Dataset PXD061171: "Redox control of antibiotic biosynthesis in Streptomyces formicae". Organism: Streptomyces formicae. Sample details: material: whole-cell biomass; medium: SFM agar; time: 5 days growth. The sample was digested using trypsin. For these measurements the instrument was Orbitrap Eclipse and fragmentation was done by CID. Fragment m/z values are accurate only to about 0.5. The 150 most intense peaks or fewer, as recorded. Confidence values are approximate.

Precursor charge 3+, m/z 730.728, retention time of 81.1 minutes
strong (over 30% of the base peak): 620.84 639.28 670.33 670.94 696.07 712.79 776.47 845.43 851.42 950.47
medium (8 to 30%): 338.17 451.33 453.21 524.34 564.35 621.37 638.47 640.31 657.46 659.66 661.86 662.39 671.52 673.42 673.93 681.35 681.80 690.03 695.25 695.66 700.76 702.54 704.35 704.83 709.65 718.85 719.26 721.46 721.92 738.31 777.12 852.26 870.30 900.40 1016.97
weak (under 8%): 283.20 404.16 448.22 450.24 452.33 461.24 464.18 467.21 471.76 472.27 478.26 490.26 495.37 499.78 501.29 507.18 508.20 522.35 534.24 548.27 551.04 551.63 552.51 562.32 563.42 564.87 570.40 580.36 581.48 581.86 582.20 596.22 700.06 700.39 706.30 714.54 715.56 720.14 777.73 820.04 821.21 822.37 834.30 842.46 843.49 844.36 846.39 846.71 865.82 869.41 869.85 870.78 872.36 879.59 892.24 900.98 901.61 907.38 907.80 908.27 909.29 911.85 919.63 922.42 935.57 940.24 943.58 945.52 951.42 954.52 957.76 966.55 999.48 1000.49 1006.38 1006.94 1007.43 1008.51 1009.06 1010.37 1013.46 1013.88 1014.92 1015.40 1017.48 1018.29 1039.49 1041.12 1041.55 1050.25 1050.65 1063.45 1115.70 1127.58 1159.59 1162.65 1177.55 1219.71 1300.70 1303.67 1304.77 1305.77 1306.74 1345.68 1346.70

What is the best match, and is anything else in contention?
[TMTpro]-PVSAGEPANLVLVDADYR
Assignment confidence: 99%

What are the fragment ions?
y2 (338.17), y3 (453.21), y4 (524.34), y5 (639.28), y6 (738.31), y7 (851.42), y8 (950.47), y10 (1177.55), y12 (1345.68), y12++ (673.42), b2 (501.29), b8 (1013.46), b9 (1127.58), b9++ (564.35), b10++ (620.84), b11++ (670.33), b13++ (776.47), b6 or y16++ (845.43), y5 iso1 (640.31), y7 iso1 (852.26), y8 iso1 (951.42), y12 iso1 (1346.70)

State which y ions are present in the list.
y2, y3, y4, y5, y6, y7, y8, y10 and y12.

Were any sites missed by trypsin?
No missed sites.